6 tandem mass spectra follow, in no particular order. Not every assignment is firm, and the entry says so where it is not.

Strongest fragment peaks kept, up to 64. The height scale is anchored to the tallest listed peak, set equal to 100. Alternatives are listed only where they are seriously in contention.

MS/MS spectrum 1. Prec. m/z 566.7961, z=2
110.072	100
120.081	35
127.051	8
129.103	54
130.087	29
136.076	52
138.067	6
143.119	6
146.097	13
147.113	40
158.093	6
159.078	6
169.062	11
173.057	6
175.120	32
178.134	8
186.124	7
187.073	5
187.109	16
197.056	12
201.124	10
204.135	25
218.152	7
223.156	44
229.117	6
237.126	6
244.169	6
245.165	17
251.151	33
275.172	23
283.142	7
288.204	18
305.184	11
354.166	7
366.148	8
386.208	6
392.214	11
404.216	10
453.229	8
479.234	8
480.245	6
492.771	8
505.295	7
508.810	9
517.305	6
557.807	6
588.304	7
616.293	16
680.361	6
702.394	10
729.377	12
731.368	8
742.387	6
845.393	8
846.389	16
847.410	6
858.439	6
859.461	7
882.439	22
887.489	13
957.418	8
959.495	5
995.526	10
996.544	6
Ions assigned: imm(H) 110.07, y1-H2O 129.10, y1-NH3 130.09, imm(Y) 136.08, y1 147.11, y2-H2O 186.12, y2-NH3 187.11, y2 204.14, a2 223.16, b2 251.15, y3 275.17, internal-CVY 366.15, y4-H2O 386.21, y4 404.22, b4 453.23, internal-LCVY 479.23, y5 517.31, b5 616.29, y6 680.36, b6 729.38, y8 882.44, y9 995.53
Proposed peptide: HLCVYLEAGK
Confidence: 99%
Share of listed intensity explained: 57%
Bond coverage: 8 of 9
Species: Homo sapiens
Order not fixed by the main ion series: C3-V4

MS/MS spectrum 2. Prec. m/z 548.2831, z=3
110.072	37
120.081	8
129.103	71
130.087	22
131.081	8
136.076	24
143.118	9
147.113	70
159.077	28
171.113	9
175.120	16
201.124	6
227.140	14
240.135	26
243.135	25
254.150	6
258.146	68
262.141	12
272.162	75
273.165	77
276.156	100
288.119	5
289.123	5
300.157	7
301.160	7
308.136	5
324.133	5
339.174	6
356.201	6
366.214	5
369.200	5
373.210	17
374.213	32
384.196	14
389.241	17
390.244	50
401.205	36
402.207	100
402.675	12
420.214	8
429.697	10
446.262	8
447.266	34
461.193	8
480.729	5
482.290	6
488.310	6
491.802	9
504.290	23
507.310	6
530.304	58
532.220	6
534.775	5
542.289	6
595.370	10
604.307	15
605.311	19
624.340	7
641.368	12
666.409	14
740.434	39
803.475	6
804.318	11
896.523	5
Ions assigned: imm(H) 110.07, y1-H2O 129.10, y1-NH3 130.09, y1 147.11, a2 159.08, y2 262.14, b6-H2O++ 308.14, b3 324.13, internal-VH(+15.99)L 366.21, b8++ 402.68, b4 461.19, y4 488.31, y5-NH3 624.34, y5 641.37, y6 740.43, y8 896.52
Proposed peptide: ADHHATNGVVH(+15.99)LIDK
Confidence: 90%
Share of listed intensity explained: 25%
Bond coverage: 9 of 14
Species: Homo sapiens
Order not fixed by the main ion series: A1-H3, A5-N7

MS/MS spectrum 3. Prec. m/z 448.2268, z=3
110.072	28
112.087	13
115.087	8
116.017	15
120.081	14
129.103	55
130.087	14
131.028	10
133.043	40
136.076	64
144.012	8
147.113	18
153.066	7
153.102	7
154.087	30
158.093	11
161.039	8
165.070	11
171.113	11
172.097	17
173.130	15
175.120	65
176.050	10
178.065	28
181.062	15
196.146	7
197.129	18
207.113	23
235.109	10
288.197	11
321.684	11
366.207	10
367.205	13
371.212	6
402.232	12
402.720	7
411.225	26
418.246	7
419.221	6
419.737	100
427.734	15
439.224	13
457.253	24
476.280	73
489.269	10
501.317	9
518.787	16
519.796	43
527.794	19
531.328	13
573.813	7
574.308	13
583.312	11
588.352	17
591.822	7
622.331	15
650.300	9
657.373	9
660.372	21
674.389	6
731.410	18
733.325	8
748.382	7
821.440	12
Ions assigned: -
Proposed peptide: unidentified

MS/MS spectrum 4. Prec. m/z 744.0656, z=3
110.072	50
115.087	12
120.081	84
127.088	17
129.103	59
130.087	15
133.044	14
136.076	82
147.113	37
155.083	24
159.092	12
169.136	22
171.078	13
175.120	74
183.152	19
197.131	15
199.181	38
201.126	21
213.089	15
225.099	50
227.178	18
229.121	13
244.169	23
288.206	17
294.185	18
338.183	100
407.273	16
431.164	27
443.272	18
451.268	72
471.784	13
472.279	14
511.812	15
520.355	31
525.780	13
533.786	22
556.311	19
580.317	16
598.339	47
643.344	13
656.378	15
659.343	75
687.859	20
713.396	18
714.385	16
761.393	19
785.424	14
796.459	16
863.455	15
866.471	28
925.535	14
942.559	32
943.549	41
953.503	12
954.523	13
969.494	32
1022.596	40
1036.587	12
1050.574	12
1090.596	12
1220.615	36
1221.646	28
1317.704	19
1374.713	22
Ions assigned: imm(H) 110.07, imm(F) 120.08, y1 175.12, a2 199.18, b2 227.18, y10++ 525.78, y4 556.31, y5 643.34, y13++ 659.34, y14++ 687.86, y6 714.39, y15++ 761.39, y7 785.42, y17++ 866.47, y9 953.50, y10 1050.57, y12 1220.62, y13 1317.70, y14 1374.71
Proposed peptide: LLNGTPLFGPP(+15.99)GPPAAASPFHR
Confidence: 40%

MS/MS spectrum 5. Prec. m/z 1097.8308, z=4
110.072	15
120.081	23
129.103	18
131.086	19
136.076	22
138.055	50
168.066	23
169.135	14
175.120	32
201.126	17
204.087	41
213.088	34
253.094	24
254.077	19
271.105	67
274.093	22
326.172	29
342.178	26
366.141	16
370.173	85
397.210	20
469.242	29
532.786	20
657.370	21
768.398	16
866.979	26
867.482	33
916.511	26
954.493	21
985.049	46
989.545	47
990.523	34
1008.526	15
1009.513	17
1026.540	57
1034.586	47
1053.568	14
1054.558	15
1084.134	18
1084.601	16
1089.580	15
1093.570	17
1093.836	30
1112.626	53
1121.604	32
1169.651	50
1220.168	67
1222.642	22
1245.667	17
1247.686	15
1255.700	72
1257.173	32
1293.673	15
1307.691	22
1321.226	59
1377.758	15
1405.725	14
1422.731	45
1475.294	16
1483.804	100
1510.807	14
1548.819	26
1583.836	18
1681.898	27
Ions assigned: -
Proposed peptide: unassigned

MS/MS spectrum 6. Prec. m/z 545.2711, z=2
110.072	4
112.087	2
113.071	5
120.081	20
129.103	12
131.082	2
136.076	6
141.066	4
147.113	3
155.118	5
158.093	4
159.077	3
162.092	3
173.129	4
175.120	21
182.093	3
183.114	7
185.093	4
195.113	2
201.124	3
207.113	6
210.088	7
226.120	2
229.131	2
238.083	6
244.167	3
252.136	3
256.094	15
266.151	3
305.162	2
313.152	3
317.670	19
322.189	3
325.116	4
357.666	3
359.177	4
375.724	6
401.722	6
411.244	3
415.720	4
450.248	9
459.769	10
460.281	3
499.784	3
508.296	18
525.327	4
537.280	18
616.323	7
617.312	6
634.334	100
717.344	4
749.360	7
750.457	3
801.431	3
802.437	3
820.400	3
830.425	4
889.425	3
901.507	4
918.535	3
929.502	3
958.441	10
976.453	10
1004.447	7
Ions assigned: imm(R-NH3) 112.09, internal-S(-18.01)A-CO 113.07, imm(F) 120.08, internal-S(-18.01)A 141.07, y1-NH3 158.09, a2 173.13, y1 175.12, b2-H2O 183.11, internal-PS 185.09, b2 201.12, internal-S(-18.01)AD-H2O 238.08, b3-H2O 252.14, internal-S(-18.01)AD 256.09, y2-NH3 305.16, internal-PSGA 313.15, y6++ 317.67, y2 322.19, y4 450.25, y5 537.28, y6-H2O 616.32, y6-NH3 617.31, y6 634.33, y7 749.36, y8 820.40, y9 889.43, y10-H2O 958.44, y10 976.45
Proposed peptide: ISS(-18.01)ADPSGAFR
Confidence: 85%
Other contenders: IS(-18.01)SADPSGAFR (5%)
Too few site-determining ions to place the modification firmly.
Share of listed intensity explained: 64%
Bond coverage: 9 of 10
Species: Homo sapiens
Order not fixed by the main ion series: G8-A9

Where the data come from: organism=Homo sapiens. The proteins were cleaved with trypsin. Spectra were acquired on Q Exactive HF.